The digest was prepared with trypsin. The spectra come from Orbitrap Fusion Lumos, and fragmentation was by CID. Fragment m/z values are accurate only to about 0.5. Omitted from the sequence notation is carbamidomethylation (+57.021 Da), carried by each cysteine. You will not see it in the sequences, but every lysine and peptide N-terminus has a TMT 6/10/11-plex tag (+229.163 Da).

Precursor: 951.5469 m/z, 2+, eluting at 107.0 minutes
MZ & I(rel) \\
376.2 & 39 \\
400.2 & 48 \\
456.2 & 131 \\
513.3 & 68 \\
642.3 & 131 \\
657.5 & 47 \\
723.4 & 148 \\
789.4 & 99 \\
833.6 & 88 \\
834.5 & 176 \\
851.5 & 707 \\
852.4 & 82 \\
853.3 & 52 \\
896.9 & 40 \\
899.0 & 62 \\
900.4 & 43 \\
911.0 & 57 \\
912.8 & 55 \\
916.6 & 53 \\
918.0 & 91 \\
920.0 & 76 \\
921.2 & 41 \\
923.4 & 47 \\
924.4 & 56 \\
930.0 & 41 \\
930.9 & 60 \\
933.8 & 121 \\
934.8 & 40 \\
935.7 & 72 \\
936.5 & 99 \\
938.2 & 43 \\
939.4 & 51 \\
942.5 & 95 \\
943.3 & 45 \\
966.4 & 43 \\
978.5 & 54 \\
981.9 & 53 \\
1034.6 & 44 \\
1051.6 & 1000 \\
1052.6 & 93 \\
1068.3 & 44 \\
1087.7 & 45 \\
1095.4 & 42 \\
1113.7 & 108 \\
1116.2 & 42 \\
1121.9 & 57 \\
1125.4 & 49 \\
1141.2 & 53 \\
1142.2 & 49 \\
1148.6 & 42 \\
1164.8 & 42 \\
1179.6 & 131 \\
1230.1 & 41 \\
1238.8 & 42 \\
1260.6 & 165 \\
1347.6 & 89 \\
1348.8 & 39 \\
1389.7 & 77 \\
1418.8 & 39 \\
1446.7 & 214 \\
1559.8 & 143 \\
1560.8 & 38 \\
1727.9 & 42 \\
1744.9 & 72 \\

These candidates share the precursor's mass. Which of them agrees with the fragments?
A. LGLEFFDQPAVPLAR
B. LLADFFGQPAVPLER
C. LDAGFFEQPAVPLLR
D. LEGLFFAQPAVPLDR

LGLEFFDQPAVPLAR, choice A. Matched b and y ions per candidate: 18 for A, 12 for B, 2 for C and 8 for D.

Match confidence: 99%
Annotation: 400.2 (b2+) | 456.2 (y4+) | 513.3 (b3+) | 642.3 (b4+) | 723.4 (y7+) | 789.4 (b5+) | 834.5 (y8-NH3+) | 851.5 (y8+) | 852.4 (y8+ iso1) | 936.5 (b6+) | 942.5 (precursor-H2O++) | 966.4 (y9+) | 1051.6 (b7+) | 1052.6 (b7+ iso1) | 1113.7 (y10+) | 1179.6 (b8+) | 1260.6 (y11+) | 1347.6 (b10+) | 1348.8 (b10+ iso1) | 1389.7 (y12+) | 1418.8 (a11+) | 1446.7 (b11+) | 1559.8 (y14+) | 1560.8 (y14+ iso1) | 1727.9 (b14+)